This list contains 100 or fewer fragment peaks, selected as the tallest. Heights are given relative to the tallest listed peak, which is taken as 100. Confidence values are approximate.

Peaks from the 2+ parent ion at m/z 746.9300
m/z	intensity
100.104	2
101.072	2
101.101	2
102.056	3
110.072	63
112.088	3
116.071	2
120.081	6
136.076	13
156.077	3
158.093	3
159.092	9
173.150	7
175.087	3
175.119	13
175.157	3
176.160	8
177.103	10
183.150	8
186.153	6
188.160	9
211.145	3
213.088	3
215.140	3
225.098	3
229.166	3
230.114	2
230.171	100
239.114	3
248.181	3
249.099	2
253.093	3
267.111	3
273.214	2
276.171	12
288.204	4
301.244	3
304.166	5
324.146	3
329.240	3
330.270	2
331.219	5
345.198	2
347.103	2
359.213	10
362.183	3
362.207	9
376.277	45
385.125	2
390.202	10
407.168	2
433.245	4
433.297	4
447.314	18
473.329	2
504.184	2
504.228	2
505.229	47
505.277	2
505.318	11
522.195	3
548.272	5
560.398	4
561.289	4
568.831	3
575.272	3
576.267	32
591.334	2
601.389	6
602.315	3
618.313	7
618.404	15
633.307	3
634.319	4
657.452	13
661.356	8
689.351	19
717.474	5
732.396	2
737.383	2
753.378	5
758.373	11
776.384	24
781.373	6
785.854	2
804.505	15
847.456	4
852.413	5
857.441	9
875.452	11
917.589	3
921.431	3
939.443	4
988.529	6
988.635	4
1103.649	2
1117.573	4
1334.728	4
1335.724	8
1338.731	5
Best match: [TMT6plex]-C[Carbamidomethyl]DAISVLEK[TMT6plex]
How sure: confident
Molecular formula: C59[13C]8H115N13[15N]2O20S
Calculated mass: 1491.8373 Da
Precursor error: +5.5 ppm
Intensity explained: 50%
Backbone bonds with an ion: 8 of 8
Taxon: Mus musculus
Measured neutral mass: 1491.845 Da
Stretches of unproven order: none
Identified fragments: y1 = 376.28, y2 = 505.32, y3 = 618.40, y4 = 717.47, y5 = 804.51, y6 = 917.59, y7 = 988.64, y8 = 1103.65, b1 = 390.20, b2 = 505.23, b3 = 576.27, b4 = 689.35, b5 = 776.38, b6 = 875.45, b7 = 988.53, b8 = 1117.57, b5-18 = 758.37, b6-18 = 857.44, a1 = 362.21, a3 = 548.27, a4 = 661.36, a6 = 847.46, immonium E = 102.06, tag ion = 230.17

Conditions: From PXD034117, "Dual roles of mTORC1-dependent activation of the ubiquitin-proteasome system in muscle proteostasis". Material from Mus musculus was analysed. Experimental condition: material: skeletal muscle. Enzymatic digestion was performed using trypsin. The experiment used Q Exactive HF as its mass spectrometer.